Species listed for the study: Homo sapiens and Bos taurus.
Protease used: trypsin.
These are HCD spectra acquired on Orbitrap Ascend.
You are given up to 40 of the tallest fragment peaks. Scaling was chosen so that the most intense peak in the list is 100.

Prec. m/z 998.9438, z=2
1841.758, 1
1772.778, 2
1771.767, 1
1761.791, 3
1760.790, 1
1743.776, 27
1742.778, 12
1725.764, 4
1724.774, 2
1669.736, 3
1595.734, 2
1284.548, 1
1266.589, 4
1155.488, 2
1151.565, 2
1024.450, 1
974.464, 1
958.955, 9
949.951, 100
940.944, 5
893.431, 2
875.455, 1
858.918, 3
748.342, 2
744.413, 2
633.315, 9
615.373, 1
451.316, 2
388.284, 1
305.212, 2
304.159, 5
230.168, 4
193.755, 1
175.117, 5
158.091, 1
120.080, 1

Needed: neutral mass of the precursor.
1995.873 Da [(m/z − 1.00728) × 2].

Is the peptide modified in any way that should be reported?
Yes - acetylation on the N-terminus, phosphorylation on S2 and a TMTpro tag on K3.

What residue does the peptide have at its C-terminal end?
R, arginine.

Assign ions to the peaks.
175.12	y1 +R
304.16	y2 +E
633.32	y5 +TVE
748.34	y6 +D
1024.45	y8 +FE
1155.49	y9 +M
858.92	y11²⁺ +K(+304.21)E
158.09	y1-NH3
893.43	y12-H3PO4²⁺
615.37	b3-H3PO4
744.41	b4-H3PO4
875.46	b5-H3PO4
1151.57	b7-H3PO4
1266.59	b8-H3PO4
1595.73	b11-H3PO4
1724.77	b12-H3PO4
949.95	precursor-H3PO4²⁺
120.08	Imm-F
305.21	intact tag
1725.76	b12-H3PO4 13C

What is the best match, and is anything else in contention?
1. (+42.01)-AS(+79.97)K(+304.21)EMFEDTVEER (firm)

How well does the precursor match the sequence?
theoretical_mz=998.9483; error=-4.5 ppm.

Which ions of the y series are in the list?
y1, y2, y5, y6, y8, y9 and y11.